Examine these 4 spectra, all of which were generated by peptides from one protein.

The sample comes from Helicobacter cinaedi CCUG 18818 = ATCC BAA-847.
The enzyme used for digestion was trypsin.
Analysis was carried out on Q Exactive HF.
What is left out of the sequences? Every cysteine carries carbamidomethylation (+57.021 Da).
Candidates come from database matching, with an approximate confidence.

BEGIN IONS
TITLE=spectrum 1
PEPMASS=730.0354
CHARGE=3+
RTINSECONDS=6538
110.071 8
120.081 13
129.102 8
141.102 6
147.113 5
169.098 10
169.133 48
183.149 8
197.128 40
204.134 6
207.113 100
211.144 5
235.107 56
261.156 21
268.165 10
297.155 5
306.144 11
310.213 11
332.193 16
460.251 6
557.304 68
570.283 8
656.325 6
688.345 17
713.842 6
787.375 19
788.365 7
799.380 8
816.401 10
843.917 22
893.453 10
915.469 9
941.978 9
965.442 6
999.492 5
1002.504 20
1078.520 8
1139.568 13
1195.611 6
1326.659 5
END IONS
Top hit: SFAPVIFDATHSVQMPGAAGGK (almost certain)
Ion assignments: 110.071: immonium H | 120.081: immonium F | 129.102: y1-H2O | 141.102: internal-AP-CO | 147.113: y1 | 169.098: internal-AP | 169.133: internal-PV-CO | 197.128: internal-PV | 204.134: y2 | 207.113: a2 | 235.107: b2 | 261.156: y3 | 268.165: internal-APV | 297.155: internal-PGAA | 306.144: b3 | 310.213: internal-PVI | 332.193: y4 | 460.251: y6 | 557.304: y7 | 570.283: y12++ | 656.325: y14++ | 688.345: y8 | 713.842: y15++ | 787.375: y16++ | 799.380: y9-NH3 | 816.401: y9 | 843.917: y17++ | 915.469: y10 | 941.978: y19++ | 1002.504: y11 | 1139.568: y12

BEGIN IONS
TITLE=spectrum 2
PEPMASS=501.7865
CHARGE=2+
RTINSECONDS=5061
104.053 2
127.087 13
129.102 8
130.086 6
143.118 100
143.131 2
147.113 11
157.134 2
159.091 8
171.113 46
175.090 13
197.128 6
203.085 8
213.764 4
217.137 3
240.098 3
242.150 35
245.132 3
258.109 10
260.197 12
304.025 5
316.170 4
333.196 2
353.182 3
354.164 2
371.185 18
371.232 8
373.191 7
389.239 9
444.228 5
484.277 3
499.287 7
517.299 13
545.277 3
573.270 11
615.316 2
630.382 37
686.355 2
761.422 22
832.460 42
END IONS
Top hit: GLAMLQEIK (almost certain)
Ion assignments: 104.053: immonium M | 129.102: y1-H2O | 130.086: y1-NH3 | 143.118: a2 | 147.113: y1 | 171.113: b2 | 175.090: internal-AM-CO | 203.085: internal-AM | 217.137: internal-ML-CO | 240.098: internal-QE-H2O | 242.150: b3 | 245.132: internal-ML | 258.109: internal-QE | 260.197: y2 | 316.170: internal-LAM | 371.232: y3-H2O | 373.191: b4 | 389.239: y3 | 444.228: internal-AMLQ | 484.277: internal-LQEI | 499.287: y4-H2O | 517.299: y4 | 630.382: y5 | 761.422: y6 | 832.460: y7

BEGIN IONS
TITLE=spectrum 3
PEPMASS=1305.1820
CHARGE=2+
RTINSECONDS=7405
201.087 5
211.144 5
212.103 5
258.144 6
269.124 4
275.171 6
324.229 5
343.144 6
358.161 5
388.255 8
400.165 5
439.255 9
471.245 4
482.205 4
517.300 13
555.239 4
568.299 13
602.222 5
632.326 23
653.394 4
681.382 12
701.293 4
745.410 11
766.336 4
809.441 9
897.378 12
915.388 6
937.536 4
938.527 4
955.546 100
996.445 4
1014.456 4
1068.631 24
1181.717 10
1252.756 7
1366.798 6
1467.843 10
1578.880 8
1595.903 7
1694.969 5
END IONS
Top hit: EALSDGPNMVQTNALLPLIDELQK (almost certain)
Ion assignments: 201.087: b2 | 211.144: internal-LP | 212.103: internal-PN | 258.144: y2-NH3 | 269.124: internal-GPN | 275.171: y2 | 324.229: internal-LLP | 343.144: internal-PNM | 358.161: internal-IDE | 388.255: y3 | 400.165: internal-GPNM | 439.255: internal-PLID | 471.245: internal-LIDE | 517.300: y4 | 555.239: b6-H2O | 568.299: internal-PLIDE | 632.326: y5 | 681.382: internal-PLIDEL | 745.410: y6 | 766.336: b8-H2O | 897.378: b9-H2O | 915.388: b9 | 937.536: y8-H2O | 938.527: y8-NH3 | 955.546: y8 | 996.445: b10-H2O | 1014.456: b10 | 1068.631: y9 | 1181.717: y10 | 1252.756: y11 | 1366.798: y12 | 1467.843: y13 | 1578.880: y14-NH3 | 1595.903: y14 | 1694.969: y15

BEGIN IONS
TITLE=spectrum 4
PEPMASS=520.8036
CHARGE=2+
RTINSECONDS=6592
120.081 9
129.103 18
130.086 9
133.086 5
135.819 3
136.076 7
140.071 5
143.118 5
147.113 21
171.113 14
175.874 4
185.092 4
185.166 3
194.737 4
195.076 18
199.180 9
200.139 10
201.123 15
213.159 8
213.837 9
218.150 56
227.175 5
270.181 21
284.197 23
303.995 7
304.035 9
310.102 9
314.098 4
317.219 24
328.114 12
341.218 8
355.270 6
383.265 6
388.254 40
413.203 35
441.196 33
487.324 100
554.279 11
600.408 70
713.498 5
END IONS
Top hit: (pyro)-QTDLIVAVAK (almost certain)
Ion assignments: 129.103: y1-H2O | 130.086: y1-NH3 | 143.118: internal-VA-CO | 147.113: y1 | 171.113: internal-VA | 185.092: a2 | 185.166: internal-IV-CO | 195.076: b2-H2O | 199.180: internal-LI-CO | 200.139: y2-H2O | 201.123: y2-NH3 | 213.159: internal-IV | 218.150: y2 | 227.175: internal-LI | 270.181: internal-VAV | 284.197: internal-IVA | 310.102: b3-H2O | 317.219: y3 | 328.114: b3 | 341.218: internal-VAVA | 383.265: internal-IVAV | 388.254: y4 | 413.203: a4 | 441.196: b4 | 487.324: y5 | 554.279: b5 | 600.408: y6 | 713.498: y7

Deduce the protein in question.
2-dehydro-3-deoxyphosphooctonate aldolase (kdsA, A0AAI8QG81).

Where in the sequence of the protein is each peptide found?
GLAMLQEIK (62-70), QTDLIVAVAK (106-115), SFAPVIFDATHSVQMPGAAGGK (185-206), EALSDGPNMVQTNALLPLIDELQK (239-262).

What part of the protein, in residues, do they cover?
The protein has 272 residues and they cover 65 of them (24%).